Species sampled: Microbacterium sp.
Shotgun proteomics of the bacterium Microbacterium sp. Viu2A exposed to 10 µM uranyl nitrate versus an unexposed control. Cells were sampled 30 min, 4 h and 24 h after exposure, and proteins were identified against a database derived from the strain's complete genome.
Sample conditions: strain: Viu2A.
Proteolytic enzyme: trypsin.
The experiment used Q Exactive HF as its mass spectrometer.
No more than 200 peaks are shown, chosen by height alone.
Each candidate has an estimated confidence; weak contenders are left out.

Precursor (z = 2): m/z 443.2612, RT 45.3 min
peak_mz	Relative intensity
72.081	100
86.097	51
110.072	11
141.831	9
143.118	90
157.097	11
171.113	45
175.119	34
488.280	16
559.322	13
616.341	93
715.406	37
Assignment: GLVGAAIER
Confidence: 0.75
Lower-ranked matches: GLVGAALER (0.25)
The sequence fits with Ile and with Leu.
Neutral mass: 884.508 Da
Peaks accounted for for the leading candidate:
immonium V 72.081
immonium L/I 86.097
a2 143.118
int VG 157.097
b2 171.113
y1 175.119
y4 488.280
y5 559.322
y6 616.341
y7 715.406